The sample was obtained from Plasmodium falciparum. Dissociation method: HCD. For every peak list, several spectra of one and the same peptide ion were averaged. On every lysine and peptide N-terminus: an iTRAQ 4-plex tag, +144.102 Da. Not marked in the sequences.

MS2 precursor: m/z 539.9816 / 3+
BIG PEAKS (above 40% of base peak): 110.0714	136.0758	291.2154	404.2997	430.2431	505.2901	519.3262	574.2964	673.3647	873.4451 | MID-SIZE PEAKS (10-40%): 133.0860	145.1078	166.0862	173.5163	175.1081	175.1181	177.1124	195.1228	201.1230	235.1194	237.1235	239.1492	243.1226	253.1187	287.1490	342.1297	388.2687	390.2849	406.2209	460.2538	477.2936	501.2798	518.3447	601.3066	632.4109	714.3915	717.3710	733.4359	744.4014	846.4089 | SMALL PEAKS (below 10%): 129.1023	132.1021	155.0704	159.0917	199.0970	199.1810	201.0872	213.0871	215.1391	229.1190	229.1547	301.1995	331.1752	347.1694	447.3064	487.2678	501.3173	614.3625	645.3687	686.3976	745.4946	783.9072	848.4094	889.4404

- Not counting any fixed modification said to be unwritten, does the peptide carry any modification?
  No reportable modification.

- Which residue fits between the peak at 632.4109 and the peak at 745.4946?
  The spacing comes out at 113.0837. That corresponds to leucine or isoleucine (L/I), residue mass 113.0841.

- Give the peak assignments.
  291.2154 y1; 404.2997 y2; 519.3262 y3; 632.4109 y4; 745.4946 y5; 347.1694 b2; 460.2538 b3; 574.2964 b4; 673.3647 b5; 744.4014 b6; 873.4451 b7; 501.3173 y3-H2O; 645.3687 a5; 145.1078 whole tag

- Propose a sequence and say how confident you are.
  SDLNVAEIIDIK
Posterior probability: 99%

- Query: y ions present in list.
  y1, y2, y3, y4 and y5.

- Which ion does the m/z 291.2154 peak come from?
  m/z 291.2154 is identified as y1, representing the last residue (K), charge 1+.

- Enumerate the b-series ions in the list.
  b2, b3, b4, b5, b6 and b7.